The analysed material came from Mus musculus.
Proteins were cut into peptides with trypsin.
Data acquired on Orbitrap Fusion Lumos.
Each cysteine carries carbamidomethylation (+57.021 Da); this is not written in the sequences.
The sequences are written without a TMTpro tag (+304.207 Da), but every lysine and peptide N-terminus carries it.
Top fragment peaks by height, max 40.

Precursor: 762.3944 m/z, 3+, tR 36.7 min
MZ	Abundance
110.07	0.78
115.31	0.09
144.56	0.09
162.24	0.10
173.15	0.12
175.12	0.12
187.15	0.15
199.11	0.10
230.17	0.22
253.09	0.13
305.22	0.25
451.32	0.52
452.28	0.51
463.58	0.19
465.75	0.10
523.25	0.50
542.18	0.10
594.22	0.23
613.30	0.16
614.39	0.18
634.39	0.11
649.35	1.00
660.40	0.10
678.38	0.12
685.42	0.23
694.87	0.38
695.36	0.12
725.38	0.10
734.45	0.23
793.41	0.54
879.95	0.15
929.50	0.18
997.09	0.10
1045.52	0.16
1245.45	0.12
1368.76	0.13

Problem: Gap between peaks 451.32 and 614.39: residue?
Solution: They sit 163.07 apart, and that matches tyrosine (Y) (residue mass 163.06).

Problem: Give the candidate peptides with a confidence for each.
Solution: FPEDHDPTIEDAYK
Confidence in the match: 99%
Other candidates: none in contention

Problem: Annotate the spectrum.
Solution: [(110.07, "imm(H)"), (793.41, "b(4)"), (451.32, "y(1)"), (452.28, "b(1)"), (523.25, "b(6)++"), (305.22, "cleaved tag"), (594.22, "internal PEDHD"), (685.42, "y(3)"), (929.50, "y(5)"), (614.39, "y(2)"), (613.30, "b(8)-H2O++"), (1045.52, "b(6)"), (678.38, "b(3)"), (199.11, "internal PT")]